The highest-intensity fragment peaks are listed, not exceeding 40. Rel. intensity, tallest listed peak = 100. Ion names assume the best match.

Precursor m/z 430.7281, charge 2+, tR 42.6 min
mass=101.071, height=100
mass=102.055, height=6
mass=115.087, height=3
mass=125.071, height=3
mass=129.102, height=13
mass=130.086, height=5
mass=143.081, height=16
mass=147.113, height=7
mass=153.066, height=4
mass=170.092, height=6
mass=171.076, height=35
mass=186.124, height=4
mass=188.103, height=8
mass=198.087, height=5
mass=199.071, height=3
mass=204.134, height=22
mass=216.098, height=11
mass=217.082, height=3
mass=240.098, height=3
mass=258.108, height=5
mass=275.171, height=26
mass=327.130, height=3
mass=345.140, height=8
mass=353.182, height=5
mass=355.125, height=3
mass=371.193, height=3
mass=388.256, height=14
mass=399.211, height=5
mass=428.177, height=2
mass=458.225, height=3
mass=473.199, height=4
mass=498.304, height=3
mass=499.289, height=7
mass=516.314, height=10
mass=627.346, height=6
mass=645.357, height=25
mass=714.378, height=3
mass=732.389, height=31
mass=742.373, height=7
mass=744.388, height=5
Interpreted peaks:
ion	m/z
y1 +K	147.11
y2 +G	204.13
y3 +A	275.17
y4 +L	388.26
y5 +Q	516.31
y6 +E	645.36
y7 +S	732.39
b2 +[+57.0215]-AS	216.10
b3 +E	345.14
b4 +Q	473.20
y1-H2O	129.10
y1-NH3	130.09
y2-H2O	186.12
y5-NH3	499.29
y6-H2O	627.35
y7-H2O	714.38
b2-H2O	198.09
b3-H2O	327.13
a1	101.07
a2	188.10
int(SE-H2O)	199.07
int(SE)	217.08
int(EQ-H2O)	240.10
int(EQ)	258.11
int(EQL-H2O)	353.18
int(EQL)	371.19
int(SEQL)	458.23
imm. E	102.06
Top hit: [+57.0215]-ASEQLAGK
Certainty: 85%
Modifications: carbamidomethylation on the N-terminus
Formula: C35H61N11O14
Theoretical neutral mass: 859.4399 Da
Mass error: +2.0 ppm
Explained intensity: 79%
From protein: Arginase-1 (ARG1, P05089)
Residues: 76-83
Protein's organism: Homo sapiens
Order taken from the database: none

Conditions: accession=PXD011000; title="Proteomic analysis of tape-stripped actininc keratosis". The sample derives from Homo sapiens. Recorded for this sample: material: skin stratum corneum (tape strip); clinical group: normal skin. Digestion enzyme: trypsin. The fragmentation method was HCD, and the measurements were made on Q Exactive.